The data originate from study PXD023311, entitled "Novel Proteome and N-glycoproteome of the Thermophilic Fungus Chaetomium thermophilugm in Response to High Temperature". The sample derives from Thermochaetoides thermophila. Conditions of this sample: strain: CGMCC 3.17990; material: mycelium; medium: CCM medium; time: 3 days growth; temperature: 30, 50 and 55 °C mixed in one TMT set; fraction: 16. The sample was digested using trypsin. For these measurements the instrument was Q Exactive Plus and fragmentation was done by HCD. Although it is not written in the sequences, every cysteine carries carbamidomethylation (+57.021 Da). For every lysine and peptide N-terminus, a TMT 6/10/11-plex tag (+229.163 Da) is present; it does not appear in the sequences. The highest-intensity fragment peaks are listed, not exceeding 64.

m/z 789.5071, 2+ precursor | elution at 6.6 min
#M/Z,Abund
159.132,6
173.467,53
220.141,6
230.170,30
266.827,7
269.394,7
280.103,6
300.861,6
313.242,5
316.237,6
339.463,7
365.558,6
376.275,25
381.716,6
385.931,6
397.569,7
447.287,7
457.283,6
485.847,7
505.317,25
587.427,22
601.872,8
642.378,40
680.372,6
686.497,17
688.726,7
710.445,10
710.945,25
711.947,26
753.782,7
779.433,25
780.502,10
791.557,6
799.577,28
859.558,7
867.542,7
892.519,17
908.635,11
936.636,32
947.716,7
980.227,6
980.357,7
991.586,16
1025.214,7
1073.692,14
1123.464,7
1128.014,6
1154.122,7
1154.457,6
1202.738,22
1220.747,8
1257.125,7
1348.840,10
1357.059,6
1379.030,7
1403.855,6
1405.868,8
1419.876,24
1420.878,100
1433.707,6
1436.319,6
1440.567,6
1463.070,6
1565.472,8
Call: KVLHHEK (99%)
Calculated mass: 1577.0022 Da | Mass error: -1.6 ppm | Matched intensity: 39% | Bonds covered: 6 of 6 | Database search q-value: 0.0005 | Species: Chaetomium thermophilum | Observed mass: 1577.000 Da
Fragment matches: 230.170 (cleaved tag), 376.275 (y(1)), 505.317 (y(2)), 587.427 (b(1)), 601.872 (b(6)^2), 642.378 (y(3)), 686.497 (b(2)), 779.433 (y(4)), 780.502 (precursor-H2O^2), 799.577 (b(3)), 892.519 (y(5)), 936.636 (b(4)), 991.586 (y(6)), 1073.692 (b(5)), 1202.738 (b(6))